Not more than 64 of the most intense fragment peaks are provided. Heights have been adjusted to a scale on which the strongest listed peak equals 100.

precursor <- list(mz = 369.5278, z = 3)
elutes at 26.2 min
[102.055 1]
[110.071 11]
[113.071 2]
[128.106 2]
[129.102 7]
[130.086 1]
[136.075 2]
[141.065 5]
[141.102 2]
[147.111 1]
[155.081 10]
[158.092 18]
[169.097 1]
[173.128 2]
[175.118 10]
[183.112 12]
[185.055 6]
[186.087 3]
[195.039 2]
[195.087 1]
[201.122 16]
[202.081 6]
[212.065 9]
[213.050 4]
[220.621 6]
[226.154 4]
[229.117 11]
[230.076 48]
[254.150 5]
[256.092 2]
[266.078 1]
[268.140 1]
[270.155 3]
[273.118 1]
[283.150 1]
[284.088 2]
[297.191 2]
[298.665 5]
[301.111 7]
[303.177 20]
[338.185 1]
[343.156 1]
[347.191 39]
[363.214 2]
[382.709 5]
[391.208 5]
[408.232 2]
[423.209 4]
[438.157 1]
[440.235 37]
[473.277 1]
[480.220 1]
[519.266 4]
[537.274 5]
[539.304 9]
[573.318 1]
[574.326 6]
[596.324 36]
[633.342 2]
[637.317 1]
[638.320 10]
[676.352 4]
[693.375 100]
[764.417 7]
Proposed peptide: IDNAPGVHGAR (secure)
Formula: C46H75N17O15
Mass error: -1.2 ppm
Intensity explained: 81%
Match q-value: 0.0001
Labelled peaks: y7 693.375, DN internal 230.076, y7^2 347.191, y4 440.235, y6 596.324, y3 303.177, y1-17 158.092, a2 201.122, imm. H 110.071, b2 229.117, PG internal 155.081, y1 175.118, y5 539.304, y8 764.417, DNA internal 301.111, y4^2 220.621, DN-28 internal 202.081, y8^2 382.709, y6^2 298.665, PGV internal 254.150, PGVH internal 391.208, y7-17 676.352, y4-17 423.209, PGVHGA internal 519.266, NA internal 186.087, y5^2 270.155, AP-28 internal 141.102, HG internal 195.087, b3 343.156, AP internal 169.097

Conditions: Sample source (organism): Vibrio cholerae O1 biovar El Tor str. N16961. Recorded for this sample: material: cell lysate immunoprecipitate; genotype: wild type with SPA-tagged vcdP over-expression plasmid; treatment: anti-FLAG pull-down; medium: LB; time: mid-log phase. The proteins underwent trypsin digestion. Spectra from Q Exactive Plus, fragmentation method HCD.